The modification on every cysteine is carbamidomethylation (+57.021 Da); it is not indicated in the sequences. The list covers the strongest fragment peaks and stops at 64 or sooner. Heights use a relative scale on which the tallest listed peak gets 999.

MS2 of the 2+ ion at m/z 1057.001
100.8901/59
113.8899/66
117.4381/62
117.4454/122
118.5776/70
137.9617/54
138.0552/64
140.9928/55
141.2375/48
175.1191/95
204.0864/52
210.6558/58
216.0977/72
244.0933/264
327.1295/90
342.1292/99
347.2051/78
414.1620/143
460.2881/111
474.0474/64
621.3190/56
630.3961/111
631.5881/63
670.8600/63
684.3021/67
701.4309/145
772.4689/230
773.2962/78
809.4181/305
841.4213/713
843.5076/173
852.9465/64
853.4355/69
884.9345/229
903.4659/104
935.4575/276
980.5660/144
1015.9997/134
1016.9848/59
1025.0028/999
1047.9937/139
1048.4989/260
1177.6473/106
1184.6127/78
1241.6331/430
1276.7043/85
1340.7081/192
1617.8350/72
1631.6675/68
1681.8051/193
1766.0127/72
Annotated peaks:
1025.0028  precursor-CH4SO(2+)
841.4213  y17(2+)
1241.6331  y13
809.4181  y17-CH4SO(2+)
935.4575  y19(2+)
244.0933  b2
1048.4989  precursor-NH3(2+)
772.4689  y8
884.9345  y18(2+)
1340.7081  y14
843.5076  y9
701.4309  y7
980.5660  y10
414.1620  b4-H2O
1047.9937  precursor-H2O(2+)
460.2881  y4
630.3961  y6
1177.6473  y13-CH4SO
903.4659  y19-CH4SO(2+)
342.1292  PED internal
175.1191  y1
327.1295  b3-H2O
1276.7043  y14-CH4SO
773.2962  b7
1184.6127  y12
347.2051  y3
1617.8350  y17-CH4SO
216.0977  a2
670.8600  y14(2+)
621.3190  y13(2+)
Putative peptide: NETSPEDVGGM(+15.99)HAAAGILTAR
How sure: confident
Elemental formula: C86H141N27O33S; Theoretical neutral mass: 2111.9906 Da; Backbone bonds with an ion: 14 of 20; Order taken from the database: N1-E2, P5-D7, G10-M11, G16-I17, T19-A20

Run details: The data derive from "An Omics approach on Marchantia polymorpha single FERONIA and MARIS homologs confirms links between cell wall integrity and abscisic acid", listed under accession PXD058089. The sample material stems from Marchantia polymorpha. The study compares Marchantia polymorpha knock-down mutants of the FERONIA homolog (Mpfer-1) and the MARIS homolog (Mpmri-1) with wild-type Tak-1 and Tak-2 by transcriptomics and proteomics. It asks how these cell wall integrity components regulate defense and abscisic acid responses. Sample conditions: run type: fraction series; material: thallus with rhizoids; pooled conditions: Tak-1, Tak-2, Mpfer-1, Mpmri-1; extract: strong cation exchange fractionation; fraction: SCX fraction 7. Protease: trypsin. Fragment spectra were generated by HCD and measured on Q Exactive Plus.